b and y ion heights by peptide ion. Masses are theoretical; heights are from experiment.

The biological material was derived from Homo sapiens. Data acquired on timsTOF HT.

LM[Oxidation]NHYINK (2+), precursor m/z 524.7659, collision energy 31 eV
1. 261.127 | 61 <b2>
2. 261.156 | 51 <y2>
3. 375.170 | 65 <b3>
4. 537.303 | 75 <y4>
5. 674.362 | 100 <y5>
6. 675.292 | 54 <b5>
7. 788.376 | 63 <b6>
8. 788.405 | 44 <y6>
9. 902.419 | 63 <b7>

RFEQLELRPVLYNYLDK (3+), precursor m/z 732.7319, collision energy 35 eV
1. 262.140 | 33 <y2>
2. 304.177 | 20 <b2>
3. 375.224 | 19 <y3>
4. 433.219 | 17 <b3>
5. 536.799 | 25 <b8 2+>
6. 538.287 | 20 <y4>
7. 561.278 | 20 <b4>
8. 562.803 | 31 <y9 2+>
9. 634.859 | 33 <b10 2+>
10. 652.330 | 29 <y5>
11. 674.362 | 19 <b5>
12. 691.401 | 13 <b11 2+>
13. 697.396 | 72 <y11 2+>
14. 772.933 | 31 <b12 2+>
15. 803.405 | 21 <b6>
16. 815.393 | 20 <y6>
17. 818.459 | 11 <y13 2+>
18. 829.954 | 100 <b13 2+>
19. 882.488 | 25 <y14 2+>
20. 911.486 | 51 <b14 2+>
21. 916.489 | 12 <b7>
22. 928.477 | 17 <y7>
23. 968.028 | 39 <b15 2+>
24. 1020.544 | 36 <y16 2+>
25. 1025.542 | 53 <b16 2+>
26. 1027.546 | 45 <y8>
27. 1072.590 | 20 <b8>
28. 1124.599 | 13 <y9>

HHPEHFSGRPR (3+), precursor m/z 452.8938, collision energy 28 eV
1. 272.172 | 18 <y2>
2. 275.125 | 39 <b2>
3. 360.201 | 26 <y6 2+>
4. 428.273 | 21 <y3>
5. 428.730 | 100 <y7 2+>
6. 485.294 | 17 <y4>
7. 493.252 | 30 <y8 2+>
8. 501.220 | 16 <b4>
9. 541.778 | 49 <y9 2+>
10. 572.326 | 24 <y5>
11. 610.308 | 56 <y10 2+>
12. 638.279 | 18 <b5>
13. 719.395 | 42 <y6>
14. 856.454 | 48 <y7>
15. 985.496 | 16 <y8>
16. 1082.549 | 16 <y9>

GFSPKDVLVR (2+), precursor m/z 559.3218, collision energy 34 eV
1. 205.097 | 34 <b2>
2. 274.187 | 49 <y2>
3. 292.129 | 17 <b3>
4. 387.271 | 29 <y3>
5. 486.340 | 100 <y4>
6. 601.367 | 54 <y5>
7. 632.304 | 37 <b6>
8. 729.462 | 60 <y6>
9. 731.372 | 18 <b7>
10. 826.515 | 40 <y7>
11. 844.456 | 28 <b8>
12. 913.547 | 18 <y8>

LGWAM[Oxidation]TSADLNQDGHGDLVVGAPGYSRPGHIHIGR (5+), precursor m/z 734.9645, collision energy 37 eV
1. 345.224 | 24 <y3>
2. 366.717 | 43 <y6 2+>
3. 428.229 | 14 <b4>
4. 482.283 | 27 <y4>
5. 565.320 | 42 <y10 2+>
6. 575.265 | 25 <b5>
7. 595.367 | 20 <y5>
8. 646.852 | 14 <y11 2+>
9. 675.363 | 23 <y12 2+>
10. 676.312 | 18 <b6>
11. 723.889 | 100 <y13 2+>
12. 759.408 | 40 <y14 2+>
13. 763.344 | 35 <b7>
14. 787.919 | 64 <y15 2+>
15. 837.453 | 29 <y16 2+>
16. 893.378 | 29 <b17 2+>
17. 943.529 | 20 <y18 2+>
18. 949.921 | 32 <b18 2+>
19. 999.455 | 13 <b19 2+>
20. 1001.042 | 18 <y19 2+>
21. 1029.553 | 16 <y20 2+>
22. 1126.593 | 33 <y22 2+>
23. 1184.107 | 30 <y23 2+>

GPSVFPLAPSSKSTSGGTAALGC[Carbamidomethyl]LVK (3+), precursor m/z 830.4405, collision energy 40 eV
1. 242.114 | 15 <b3>
2. 246.181 | 8 <y2>
3. 341.182 | 17 <b4>
4. 345.204 | 10 <y6 2+>
5. 359.265 | 7 <y3>
6. 416.241 | 17 <y8 2+>
7. 488.250 | 21 <b5>
8. 519.296 | 16 <y4>
9. 567.303 | 6 <y12 2+>
10. 576.317 | 7 <y5>
11. 585.303 | 16 <b6>
12. 628.338 | 13 <b13 2+>
13. 661.343 | 13 <y14 2+>
14. 678.862 | 24 <b14 2+>
15. 689.401 | 26 <y6>
16. 698.387 | 8 <b7>
17. 722.378 | 16 <b15 2+>
18. 725.390 | 14 <y15 2+>
19. 750.888 | 17 <b16 2+>
20. 760.439 | 6 <y7>
21. 768.906 | 14 <y16 2+>
22. 769.424 | 14 <b8>
23. 779.399 | 18 <b17 2+>
24. 812.422 | 18 <y17 2+>
25. 831.476 | 17 <y8>
26. 860.949 | 62 <y18 2+>
27. 865.441 | 5 <b19 2+>
28. 896.467 | 45 <y19 2+>
29. 900.960 | 8 <b20 2+>
30. 932.523 | 11 <y9>
31. 953.009 | 64 <y20 2+>
32. 953.509 | 42 <b10>
33. 957.502 | 14 <b21 2+>
34. 989.545 | 8 <y10>
35. 1001.536 | 50 <y21 2+>
36. 1040.541 | 5 <b11>
37. 1046.566 | 11 <y11>
38. 1066.028 | 6 <b23 2+>
39. 1075.070 | 100 <y22 2+>
40. 1122.570 | 9 <b24 2+>
41. 1124.604 | 13 <y23 2+>
42. 1133.598 | 10 <y12>
43. 1168.120 | 23 <y24 2+>
44. 1168.636 | 35 <b12>
45. 1234.646 | 6 <y13>
46. 1255.668 | 11 <b13>
47. 1321.678 | 7 <y14>
48. 1443.748 | 11 <b15>
49. 1449.773 | 10 <y15>

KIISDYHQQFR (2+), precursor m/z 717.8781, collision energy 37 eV
1. 322.187 | 62 <y2>
2. 355.270 | 28 <b3>
3. 442.302 | 100 <b4>
4. 557.329 | 37 <b5>
5. 578.305 | 37 <y4>
6. 715.363 | 41 <y5>
7. 720.393 | 28 <b6>
8. 878.427 | 90 <y6>
9. 985.510 | 48 <b8>
10. 993.454 | 50 <y7>
11. 1080.486 | 39 <y8>
12. 1193.570 | 34 <y9>
13. 1306.654 | 33 <y10>

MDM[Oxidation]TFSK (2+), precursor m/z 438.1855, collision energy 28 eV
1. 234.145 | 86 <y2>
2. 381.213 | 56 <y3>
3. 394.110 | 89 <b3>
4. 482.261 | 75 <y4>
5. 629.296 | 69 <y5>
6. 744.323 | 100 <y6>

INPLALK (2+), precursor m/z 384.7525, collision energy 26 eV
1. 260.197 | 54 <y2>
2. 325.187 | 63 <b3>
3. 331.234 | 86 <y3>
4. 438.271 | 50 <b4>
5. 444.318 | 50 <y4>
6. 541.371 | 100 <y5>
7. 655.414 | 54 <y6>